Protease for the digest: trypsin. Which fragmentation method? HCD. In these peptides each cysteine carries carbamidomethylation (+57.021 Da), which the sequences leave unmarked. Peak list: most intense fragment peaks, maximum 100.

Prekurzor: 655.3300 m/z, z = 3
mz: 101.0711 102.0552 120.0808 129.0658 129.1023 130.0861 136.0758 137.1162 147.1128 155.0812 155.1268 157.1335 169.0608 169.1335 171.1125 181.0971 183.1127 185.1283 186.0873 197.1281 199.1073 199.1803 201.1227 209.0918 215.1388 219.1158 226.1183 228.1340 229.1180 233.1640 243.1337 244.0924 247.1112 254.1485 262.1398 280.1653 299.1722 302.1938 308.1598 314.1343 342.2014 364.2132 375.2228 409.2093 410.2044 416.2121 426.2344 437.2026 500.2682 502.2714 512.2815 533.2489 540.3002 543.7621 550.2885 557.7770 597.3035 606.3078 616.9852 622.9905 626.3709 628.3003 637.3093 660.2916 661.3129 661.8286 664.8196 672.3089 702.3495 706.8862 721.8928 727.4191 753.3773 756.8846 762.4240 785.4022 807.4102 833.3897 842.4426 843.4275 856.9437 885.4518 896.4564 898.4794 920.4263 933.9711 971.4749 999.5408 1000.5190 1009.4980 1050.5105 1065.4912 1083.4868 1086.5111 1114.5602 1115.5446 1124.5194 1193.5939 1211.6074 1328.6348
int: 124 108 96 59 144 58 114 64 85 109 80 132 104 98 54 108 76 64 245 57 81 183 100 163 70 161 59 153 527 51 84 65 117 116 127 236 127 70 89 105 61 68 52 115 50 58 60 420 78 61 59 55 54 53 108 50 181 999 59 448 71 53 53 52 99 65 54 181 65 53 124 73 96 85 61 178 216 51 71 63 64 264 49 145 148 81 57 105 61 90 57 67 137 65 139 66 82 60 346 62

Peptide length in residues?
Number of residues: 17.

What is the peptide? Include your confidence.
#1 EPVELGQPN[Deamidated]TLICHIDK (prob. 0.99)

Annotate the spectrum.
101.0711,immonium Q
102.0552,a(1)
129.1023,y(1)-H2O
130.0861,y(1)-NH3
147.1128,y(1)
199.1073,a(2)
209.0918,b(2)-H2O
262.1398,y(2)
299.1722,LGQ internal
308.1598,b(3)-H2O
314.1343,PN[Deamidated]T internal
342.2014,VEL internal
375.2228,y(3)
437.2026,b(4)-H2O
500.2682,y(8)^2
512.2815,y(4)
540.3002,PN[Deamidated]TLI internal
550.2885,b(5)-H2O
557.7770,y(9)^2
597.3035,y(10)-H2O^2
606.3078,y(10)^2
661.8286,y(11)-NH3^2
672.3089,y(5)
753.3773,b(7)
785.4022,y(6)
898.4794,y(7)
999.5408,y(8)
1114.5602,y(9)
1193.5939,y(10)-H2O
1211.6074,y(10)

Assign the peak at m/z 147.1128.
It is y(1) at m/z 147.1128: the last residue (K), charge 1+.

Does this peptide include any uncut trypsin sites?
No missed cleavages.

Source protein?
HLA class II histocompatibility antigen, DP alpha 1 chain (HLA-DPA1, P20036), residues 126 to 142.